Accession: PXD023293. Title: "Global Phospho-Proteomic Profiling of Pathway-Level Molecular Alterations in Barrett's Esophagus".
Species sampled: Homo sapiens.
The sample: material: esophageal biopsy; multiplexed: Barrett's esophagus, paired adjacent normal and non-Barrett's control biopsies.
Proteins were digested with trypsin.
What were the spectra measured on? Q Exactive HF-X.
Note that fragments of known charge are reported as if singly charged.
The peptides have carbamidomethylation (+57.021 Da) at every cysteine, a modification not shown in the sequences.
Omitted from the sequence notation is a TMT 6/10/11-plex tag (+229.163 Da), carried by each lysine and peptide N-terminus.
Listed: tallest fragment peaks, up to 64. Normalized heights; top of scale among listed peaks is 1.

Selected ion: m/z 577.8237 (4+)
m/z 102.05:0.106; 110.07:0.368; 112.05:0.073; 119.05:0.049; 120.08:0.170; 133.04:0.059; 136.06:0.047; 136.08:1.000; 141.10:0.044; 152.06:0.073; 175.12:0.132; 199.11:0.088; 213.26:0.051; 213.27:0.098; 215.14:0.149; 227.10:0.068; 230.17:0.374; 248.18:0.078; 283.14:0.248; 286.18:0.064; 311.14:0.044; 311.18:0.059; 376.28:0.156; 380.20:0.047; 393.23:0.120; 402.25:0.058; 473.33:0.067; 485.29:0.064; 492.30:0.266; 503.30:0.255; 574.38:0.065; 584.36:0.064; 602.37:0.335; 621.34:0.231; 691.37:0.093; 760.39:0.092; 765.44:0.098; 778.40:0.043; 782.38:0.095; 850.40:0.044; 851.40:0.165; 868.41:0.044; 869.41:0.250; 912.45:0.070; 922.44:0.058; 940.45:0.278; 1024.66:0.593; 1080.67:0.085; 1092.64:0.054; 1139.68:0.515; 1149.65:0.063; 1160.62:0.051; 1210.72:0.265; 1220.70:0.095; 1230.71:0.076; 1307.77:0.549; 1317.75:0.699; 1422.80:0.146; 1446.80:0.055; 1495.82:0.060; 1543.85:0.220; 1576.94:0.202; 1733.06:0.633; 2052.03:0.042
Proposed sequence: TATVYPEPQNKEAFVR [almost certain, 99%]
PTMs: only the fixed ones
Calculated monoisotopic mass: 2307.2629 Da
Explained intensity: 38%
Protein match: NADP-dependent malic enzyme (ME1, P48163)
Species: Homo sapiens
Measured neutral mass: 2307.266 Da
Order not shown by the fragments: T1-A2, N10-K11, E12-V15
Assignments: 175.12: y1 | 621.34: y5 | 311.18: y5^2+ | 1092.64: y7 | 1220.70: y8 | 1317.75: y9 | 1446.80: y10 | 1543.85: y11 | 402.25: b2 | 503.30: b3 | 602.37: b4 | 765.44: b5 | 485.29: b3-H2O | 584.36: b4-H2O | 574.38: a4 | 102.05: immonium E | 120.08: immonium F | 136.08: immonium Y | 230.17: whole tag